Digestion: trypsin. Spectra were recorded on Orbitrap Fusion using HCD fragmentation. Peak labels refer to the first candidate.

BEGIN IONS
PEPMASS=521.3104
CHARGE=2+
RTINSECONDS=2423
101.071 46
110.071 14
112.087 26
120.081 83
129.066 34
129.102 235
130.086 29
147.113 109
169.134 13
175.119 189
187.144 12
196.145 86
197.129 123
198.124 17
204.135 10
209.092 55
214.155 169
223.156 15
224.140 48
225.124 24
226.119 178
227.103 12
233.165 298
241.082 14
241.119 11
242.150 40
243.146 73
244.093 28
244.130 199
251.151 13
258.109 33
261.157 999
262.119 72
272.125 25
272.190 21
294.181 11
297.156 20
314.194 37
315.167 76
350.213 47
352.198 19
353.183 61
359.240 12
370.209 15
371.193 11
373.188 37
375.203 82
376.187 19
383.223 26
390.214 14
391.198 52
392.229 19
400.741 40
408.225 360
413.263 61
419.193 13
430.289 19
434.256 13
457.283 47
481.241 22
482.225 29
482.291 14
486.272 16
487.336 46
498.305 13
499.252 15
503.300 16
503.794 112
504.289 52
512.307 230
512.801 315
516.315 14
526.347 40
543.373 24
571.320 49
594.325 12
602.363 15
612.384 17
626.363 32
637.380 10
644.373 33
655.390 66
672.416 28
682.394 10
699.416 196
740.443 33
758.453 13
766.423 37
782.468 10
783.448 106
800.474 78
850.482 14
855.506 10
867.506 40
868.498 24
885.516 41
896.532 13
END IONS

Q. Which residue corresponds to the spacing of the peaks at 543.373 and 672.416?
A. Gap: 129.043 | Match: glutamate (E) | Residue mass: 129.043

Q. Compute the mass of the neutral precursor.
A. A neutral mass of 1040.606 Da follows from (m/z − 1.00728) × 2.

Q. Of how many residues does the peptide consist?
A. Peptide length = 8 residues.

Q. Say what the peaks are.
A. 175.12 [y1 +R]; 430.29 [y3 +VR]; 543.37 [y4 +I]; 272.19 [y4 2+]; 672.42 [y5 +E]; 800.47 [y6 +Q]; 400.74 [y6 2+]; 457.28 [y7 2+ +I]; 242.15 [b2 +QI]; 370.21 [b3 +Q]; 499.25 [b4 +E]; 867.51 [b7 +IVR]; 434.26 [b7 2+]; 314.19 [y2-NH3]; 413.26 [y3-NH3]; 526.35 [y4-NH3]; 655.39 [y5-NH3]; 782.47 [y6-H2O]; 783.45 [y6-NH3]; 392.23 [y6-NH3 2+]; 896.53 [y7-NH3]; 224.14 [b2-H2O]; 225.12 [b2-NH3]; 352.20 [b3-H2O]; 353.18 [b3-NH3]; 481.24 [b4-H2O]; 482.23 [b4-NH3]; 594.33 [b5-H2O]; 850.48 [b7-NH3]; 101.07 [a1]; 214.16 [a2]; 512.31 [prec-H2O 2+]; 512.80 [prec-NH3 2+]; 371.19 [internal IQE]; 498.31 [internal EIVR]; 112.09 [immonium R-NH3]

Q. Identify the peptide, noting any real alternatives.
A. QIQEIVRR (0.99)

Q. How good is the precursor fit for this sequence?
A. Referenced to the computed m/z of 521.3118, the error is -2.7 ppm.

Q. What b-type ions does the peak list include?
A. b2, b3, b4 and b7.

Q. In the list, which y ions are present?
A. y1, y3, y4, y5, y6 and y7.